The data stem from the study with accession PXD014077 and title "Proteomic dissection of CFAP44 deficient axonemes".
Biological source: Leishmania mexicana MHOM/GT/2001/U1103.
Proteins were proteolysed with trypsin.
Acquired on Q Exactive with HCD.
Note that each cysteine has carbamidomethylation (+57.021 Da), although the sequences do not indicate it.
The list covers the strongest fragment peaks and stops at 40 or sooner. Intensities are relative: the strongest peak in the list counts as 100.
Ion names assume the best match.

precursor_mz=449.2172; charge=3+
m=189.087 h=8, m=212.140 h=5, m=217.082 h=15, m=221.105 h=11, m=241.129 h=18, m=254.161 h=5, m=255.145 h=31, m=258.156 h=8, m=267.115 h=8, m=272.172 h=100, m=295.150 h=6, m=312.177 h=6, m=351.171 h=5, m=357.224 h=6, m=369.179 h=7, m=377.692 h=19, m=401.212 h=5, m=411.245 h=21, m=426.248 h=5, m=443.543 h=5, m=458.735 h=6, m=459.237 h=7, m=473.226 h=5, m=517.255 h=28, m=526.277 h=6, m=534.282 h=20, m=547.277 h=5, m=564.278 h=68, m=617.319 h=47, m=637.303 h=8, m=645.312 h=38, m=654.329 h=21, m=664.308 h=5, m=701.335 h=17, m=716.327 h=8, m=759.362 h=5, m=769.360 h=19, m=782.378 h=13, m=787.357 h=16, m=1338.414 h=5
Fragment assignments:
mz,ion
272.172,y2+ +PR
401.212,y3+ +E
564.278,y4+ +Y
701.335,y5+ +H
351.171,y5++
258.156,b2+ +TR
357.224,b3+ +V
517.255,b4+ +C
645.312,b5+ +Q
782.378,b6+ +H
473.226,b7++ +Y
254.161,y2-H2O+
255.145,y2-NH3+
241.129,b2-NH3+
617.319,a5+
443.543,parent-NH3+++
Match: TRVCQHYEPR (90%)
PTMs: only the fixed ones
Elemental formula: C56H88N20O17S
Bonds covered: 7 of 9
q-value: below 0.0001
Source protein: Dynein heavy chain (LMXM_33_0410, E9B4K9)
Protein positions: 49-58
Measured neutral mass: 1344.630 Da